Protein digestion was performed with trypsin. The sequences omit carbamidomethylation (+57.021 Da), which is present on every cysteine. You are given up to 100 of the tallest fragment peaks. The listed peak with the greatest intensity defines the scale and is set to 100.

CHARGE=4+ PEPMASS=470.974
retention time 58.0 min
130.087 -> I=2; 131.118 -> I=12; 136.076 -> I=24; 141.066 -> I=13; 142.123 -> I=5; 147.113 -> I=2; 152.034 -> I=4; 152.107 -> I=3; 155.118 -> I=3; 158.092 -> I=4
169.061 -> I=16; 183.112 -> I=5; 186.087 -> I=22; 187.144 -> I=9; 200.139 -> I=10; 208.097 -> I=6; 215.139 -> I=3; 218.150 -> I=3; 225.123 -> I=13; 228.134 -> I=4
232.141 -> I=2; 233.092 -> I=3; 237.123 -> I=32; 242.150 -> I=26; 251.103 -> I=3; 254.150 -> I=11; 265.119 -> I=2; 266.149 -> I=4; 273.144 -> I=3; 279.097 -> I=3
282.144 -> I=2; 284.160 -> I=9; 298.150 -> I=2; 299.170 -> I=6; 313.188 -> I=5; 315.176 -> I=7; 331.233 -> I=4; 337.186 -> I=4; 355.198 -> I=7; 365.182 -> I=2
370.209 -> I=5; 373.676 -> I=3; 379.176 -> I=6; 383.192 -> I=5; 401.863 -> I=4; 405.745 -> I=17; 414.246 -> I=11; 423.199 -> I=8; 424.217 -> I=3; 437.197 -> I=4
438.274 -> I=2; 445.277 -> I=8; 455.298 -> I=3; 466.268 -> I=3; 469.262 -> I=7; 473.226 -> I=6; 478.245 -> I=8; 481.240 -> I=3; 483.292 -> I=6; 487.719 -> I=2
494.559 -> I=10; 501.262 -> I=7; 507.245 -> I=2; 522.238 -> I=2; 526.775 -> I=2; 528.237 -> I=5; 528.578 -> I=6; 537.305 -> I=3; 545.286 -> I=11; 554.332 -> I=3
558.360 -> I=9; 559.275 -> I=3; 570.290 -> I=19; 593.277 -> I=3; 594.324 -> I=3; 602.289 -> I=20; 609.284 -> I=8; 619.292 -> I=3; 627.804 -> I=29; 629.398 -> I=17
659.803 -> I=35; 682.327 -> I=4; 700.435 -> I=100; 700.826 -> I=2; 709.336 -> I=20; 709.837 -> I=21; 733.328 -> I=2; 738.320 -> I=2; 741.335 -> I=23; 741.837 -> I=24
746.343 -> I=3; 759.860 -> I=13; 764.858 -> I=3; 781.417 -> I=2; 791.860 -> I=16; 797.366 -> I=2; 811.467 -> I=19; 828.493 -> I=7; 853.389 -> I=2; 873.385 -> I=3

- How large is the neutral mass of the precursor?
  First m/z − 1.00728, then × 4: 1879.867 Da.

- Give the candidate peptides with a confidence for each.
  ANLTYDSDRVHMVM(+15.99)GR
Est. probability: 99%

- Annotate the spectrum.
  - 232.141: y2
- 379.176: y3
- 478.245: y4
- 609.284: y5
- 746.343: y6
- 373.676: y6^2
- 501.262: y8^2
- 602.289: y10^2
- 401.863: y10^3
- 659.803: y11^2
- 741.335: y12^2
- 494.559: y12^3
- 791.860: y13^2
- 528.237: y13^3
- 186.087: b2
- 299.170: b3
- 315.176: y3-64
- 414.246: y4-64
- 545.286: y5-64
- 781.417: y7-64
- 469.262: y8-64^2
- 570.290: y10-64^2
- 627.804: y11-64^2
- 709.336: y12-64^2
- 759.860: y13-64^2
- 169.061: b2-17
- 282.144: b3-17
- 383.192: b4-17
- 158.092: a2
- 136.076: immonium Y
- 709.837: y12-64^2 iso1
- 741.837: y12^2 iso1
Probably mixed in: LQAALNLAK, charge 2, m/z 471.29; its peaks: y1 147.113, y2 218.150, b2 242.150, b3 313.188, y3 331.233, y4 445.277, y5 558.360, y6 629.398, y7 700.435, y8 828.493